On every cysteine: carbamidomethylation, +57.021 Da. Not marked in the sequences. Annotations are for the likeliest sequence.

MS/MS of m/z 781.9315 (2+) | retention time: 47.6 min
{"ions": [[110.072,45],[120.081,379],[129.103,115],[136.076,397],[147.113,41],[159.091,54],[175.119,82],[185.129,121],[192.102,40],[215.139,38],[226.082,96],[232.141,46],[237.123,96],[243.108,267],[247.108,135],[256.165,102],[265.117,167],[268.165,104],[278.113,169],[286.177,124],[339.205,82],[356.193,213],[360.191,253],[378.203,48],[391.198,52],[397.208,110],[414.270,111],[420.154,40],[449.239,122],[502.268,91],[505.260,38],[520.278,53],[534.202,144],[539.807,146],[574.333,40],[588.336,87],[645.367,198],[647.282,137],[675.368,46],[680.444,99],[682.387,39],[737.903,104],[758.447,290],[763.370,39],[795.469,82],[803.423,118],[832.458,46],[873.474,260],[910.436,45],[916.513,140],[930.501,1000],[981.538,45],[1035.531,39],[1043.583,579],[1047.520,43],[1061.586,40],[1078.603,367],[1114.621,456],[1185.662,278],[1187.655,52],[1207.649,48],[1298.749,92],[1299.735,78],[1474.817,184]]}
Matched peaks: 175.119 is y_1, 232.141 is y_2, 574.333 is y_5, 645.367 is y_6, 758.447 is y_7, 873.474 is y_8, 930.501 is y_9, 1043.583 is y_10, 1114.621 is y_11, 1185.662 is y_12, 1298.749 is y_13, 265.117 is b_2, 378.203 is b_3, 449.239 is b_4, 520.278 is b_5, 247.108 is b_2-18, 360.191 is b_3-18, 502.268 is b_5-18, 237.123 is a_2, 185.129 is int(LA), 215.139 is int(TL), 256.165 is int(LAA), 268.165 is int(TLA-18), 286.177 is int(TLA), 136.076 is immonium Y
Peptide: YTLAALGDLAQTLGR (prob. 99%)
Monoisotopic mass: 1561.8464 Da; Protein match: Zinc finger HIT domain-containing protein 2 (ZNHIT2, Q9UHR6); Protein positions: 305-319; Measured neutral mass: 1561.848 Da; Stretches of unproven order: Y1-T2, Q11-L13

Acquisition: Species sampled: Homo sapiens. Experimental condition: run type: fraction series; strain: Hep3B; material: cells; health: hepatocellular carcinoma; method: Q Exactive, data-dependent LC-MS/MS; fraction: fraction 18. MS/MS fragmentation: HCD.